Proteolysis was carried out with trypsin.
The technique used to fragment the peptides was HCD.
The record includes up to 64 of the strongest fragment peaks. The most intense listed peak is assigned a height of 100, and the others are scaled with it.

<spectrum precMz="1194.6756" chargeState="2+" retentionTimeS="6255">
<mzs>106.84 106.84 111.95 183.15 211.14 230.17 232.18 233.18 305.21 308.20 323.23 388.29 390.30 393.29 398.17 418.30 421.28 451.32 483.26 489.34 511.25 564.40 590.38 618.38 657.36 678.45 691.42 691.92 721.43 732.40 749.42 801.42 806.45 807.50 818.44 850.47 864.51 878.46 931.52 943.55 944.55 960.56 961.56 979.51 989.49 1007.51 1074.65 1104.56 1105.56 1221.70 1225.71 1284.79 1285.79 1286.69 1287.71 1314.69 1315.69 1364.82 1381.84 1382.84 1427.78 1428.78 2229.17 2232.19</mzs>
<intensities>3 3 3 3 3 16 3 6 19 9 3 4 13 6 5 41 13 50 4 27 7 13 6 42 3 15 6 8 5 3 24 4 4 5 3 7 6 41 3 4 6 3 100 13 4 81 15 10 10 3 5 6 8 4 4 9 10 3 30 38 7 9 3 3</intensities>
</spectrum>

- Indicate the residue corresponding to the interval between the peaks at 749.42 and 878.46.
  The match is glutamate (E): gap 129.04, residue mass 129.04.

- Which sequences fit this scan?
  1) [TMTpro]-LAEMEEPPLLPGENIK[TMTpro]	0.99

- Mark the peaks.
  internal PL-CO at 183.15, internal PL at 211.14, intact tag at 305.21, internal PPL at 308.20, a1 at 390.30, internal PGEN at 398.17, b1 at 418.30, internal PPLL at 421.28, y1 at 451.32, b2 at 489.34, internal PGENI at 511.25, y2 at 564.40, a3 at 590.38, b3 at 618.38, y3 at 678.45, y10++ at 691.42, y10++ iso1 at 691.92, a4 at 721.43, b4 at 749.42, y4 at 807.50, a5 at 850.47, y5 at 864.51, b5 at 878.46, y6-H2O at 943.55, y6 at 961.56, a6 at 979.51, b6-H2O at 989.49, b6 at 1007.51, y7 at 1074.65, b7 at 1104.56, b7 iso1 at 1105.56, y9 at 1284.79, y9 iso1 at 1285.79, a9 at 1286.69, a9 iso1 at 1287.71, b9 at 1314.69, b9 iso1 at 1315.69, y10-NH3 at 1364.82, y10 at 1381.84, y10 iso1 at 1382.84, b10 at 1427.78, b10 iso1 at 1428.78

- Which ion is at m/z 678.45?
  That peak, m/z 678.45, is y3: the last 3 residues (NIK), charge 1+.

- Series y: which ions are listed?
  y1, y2, y3, y4, y5, y6, y7, y9 and y10.

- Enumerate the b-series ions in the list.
  b1, b2, b3, b4, b5, b6, b7, b9 and b10.